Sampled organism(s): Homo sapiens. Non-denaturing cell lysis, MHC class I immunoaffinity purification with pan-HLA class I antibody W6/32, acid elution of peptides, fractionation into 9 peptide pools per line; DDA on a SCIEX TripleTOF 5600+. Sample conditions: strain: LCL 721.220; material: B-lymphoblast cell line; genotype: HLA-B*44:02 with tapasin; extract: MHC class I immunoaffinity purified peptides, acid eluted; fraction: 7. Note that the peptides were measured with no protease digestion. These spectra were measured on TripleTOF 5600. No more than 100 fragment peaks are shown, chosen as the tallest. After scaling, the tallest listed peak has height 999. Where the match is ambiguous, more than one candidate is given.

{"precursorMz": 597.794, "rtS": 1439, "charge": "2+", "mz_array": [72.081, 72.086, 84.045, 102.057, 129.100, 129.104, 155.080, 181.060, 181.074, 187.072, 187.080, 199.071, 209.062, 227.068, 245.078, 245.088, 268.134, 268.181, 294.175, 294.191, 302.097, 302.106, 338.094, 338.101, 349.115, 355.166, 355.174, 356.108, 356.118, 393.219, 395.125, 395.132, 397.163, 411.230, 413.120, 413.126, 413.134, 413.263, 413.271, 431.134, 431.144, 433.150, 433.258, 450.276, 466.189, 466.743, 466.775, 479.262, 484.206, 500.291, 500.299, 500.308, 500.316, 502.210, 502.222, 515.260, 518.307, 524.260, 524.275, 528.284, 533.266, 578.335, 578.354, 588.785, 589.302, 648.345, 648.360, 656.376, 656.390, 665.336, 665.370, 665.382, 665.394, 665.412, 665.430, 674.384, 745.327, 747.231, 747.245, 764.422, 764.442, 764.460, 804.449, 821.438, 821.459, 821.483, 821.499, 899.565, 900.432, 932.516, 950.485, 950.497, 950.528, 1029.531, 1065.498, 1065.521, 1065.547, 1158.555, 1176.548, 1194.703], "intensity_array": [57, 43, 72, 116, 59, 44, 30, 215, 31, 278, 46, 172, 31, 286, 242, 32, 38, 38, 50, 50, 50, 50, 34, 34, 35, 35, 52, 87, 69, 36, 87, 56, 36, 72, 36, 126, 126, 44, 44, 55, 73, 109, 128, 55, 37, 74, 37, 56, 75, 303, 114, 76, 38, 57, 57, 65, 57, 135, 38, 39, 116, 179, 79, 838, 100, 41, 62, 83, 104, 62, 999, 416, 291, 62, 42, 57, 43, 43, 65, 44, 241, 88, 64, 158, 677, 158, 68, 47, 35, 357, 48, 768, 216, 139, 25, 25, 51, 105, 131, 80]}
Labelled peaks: 294.175 -> y2, 450.276 -> y3, 578.335 -> y4, 665.370 -> y5, 764.442 -> y6, 821.459 -> y7, 411.230 -> y7(2+), 950.497 -> y8, 1065.521 -> y9, 533.266 -> y9(2+), 245.078 -> b2, 431.144 -> b4, 515.260 -> b9(2+), 433.258 -> y3-NH3, 648.345 -> y5-NH3, 804.449 -> y7-NH3, 466.743 -> y8-H2O(2+), 524.260 -> y9-H2O(2+), 227.068 -> b2-H2O, 356.108 -> b3-H2O, 413.134 -> b4-H2O, 588.785 -> p-H2O(2+), 187.072 -> int EG, 302.097 -> int DEG, 500.291 -> int SQRK, 72.081 -> imm(V), 84.045 -> imm(E-H2O)
Possible sequences:
1. EDEGVSQRKF (prob. 0.99)
Explained intensity: 51% | Bond coverage: 9 of 9 | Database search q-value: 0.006 | Protein match: Chloride intracellular channel protein 1 (CLIC1, O00299) | Taxon: Homo sapiens | Order not shown by the fragments: none